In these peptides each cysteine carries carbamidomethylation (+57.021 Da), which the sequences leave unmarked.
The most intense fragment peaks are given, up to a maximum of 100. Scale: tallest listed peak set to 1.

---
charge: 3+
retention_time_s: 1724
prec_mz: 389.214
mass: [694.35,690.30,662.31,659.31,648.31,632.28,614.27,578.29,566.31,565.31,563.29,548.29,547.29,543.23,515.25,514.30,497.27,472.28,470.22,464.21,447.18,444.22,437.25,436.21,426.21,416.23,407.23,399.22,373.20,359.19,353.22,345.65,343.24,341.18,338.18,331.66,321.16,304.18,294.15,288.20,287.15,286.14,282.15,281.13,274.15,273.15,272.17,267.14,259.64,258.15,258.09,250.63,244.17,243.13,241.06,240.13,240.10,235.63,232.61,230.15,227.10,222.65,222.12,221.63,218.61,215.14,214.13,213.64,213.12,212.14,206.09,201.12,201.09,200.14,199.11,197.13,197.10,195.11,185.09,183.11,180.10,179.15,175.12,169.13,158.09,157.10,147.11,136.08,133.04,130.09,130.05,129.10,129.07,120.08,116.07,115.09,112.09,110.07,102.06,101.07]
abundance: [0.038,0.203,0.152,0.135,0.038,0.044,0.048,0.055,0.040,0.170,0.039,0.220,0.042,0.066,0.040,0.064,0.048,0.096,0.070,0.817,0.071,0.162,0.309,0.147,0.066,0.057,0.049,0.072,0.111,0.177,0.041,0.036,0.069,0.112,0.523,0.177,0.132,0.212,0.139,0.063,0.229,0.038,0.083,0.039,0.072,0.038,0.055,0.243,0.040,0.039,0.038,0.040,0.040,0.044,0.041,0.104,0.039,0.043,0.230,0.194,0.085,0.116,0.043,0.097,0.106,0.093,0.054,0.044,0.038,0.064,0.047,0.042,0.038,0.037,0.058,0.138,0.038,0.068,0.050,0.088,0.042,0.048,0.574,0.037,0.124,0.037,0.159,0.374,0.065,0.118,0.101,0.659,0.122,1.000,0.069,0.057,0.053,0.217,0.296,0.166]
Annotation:
175.12 y1 +R
338.18 y2 +Y
437.25 y3 +V
565.31 y4 +Q
694.35 y5 +E
230.15 b2 +TK
359.19 b3 +E
180.10 b3++
472.28 b4 +I
158.09 y1-NH3
321.16 y2-NH3
548.29 y4-NH3
212.14 b2-H2O
213.12 b2-NH3
341.18 b3-H2O
101.07 Imm-Q
102.06 Imm-E
112.09 Imm-R-NH3
136.08 Imm-Y
Rank 1: TKEIEQVYR (confident)
Modified residues: none
Monoisotopic mass: 1164.6139 Da
Share of listed intensity explained: 30%
Bond coverage: 7 of 8
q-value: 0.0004
Protein's organism: Homo sapiens
Precursor neutral mass: 1164.620 Da
Order not shown by the fragments: T1-K2

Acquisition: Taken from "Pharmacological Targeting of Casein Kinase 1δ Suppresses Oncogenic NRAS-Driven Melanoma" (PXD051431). Taxonomy: Homo sapiens. Recorded for this sample: strain: SK-MEL-103; material: cells; treatment: bait: empty vector (FLAG-S); extract: tandem affinity purification (anti-FLAG then S-protein). Proteins were digested with trypsin. Spectra were acquired by HCD fragmentation; the instrument was Q Exactive.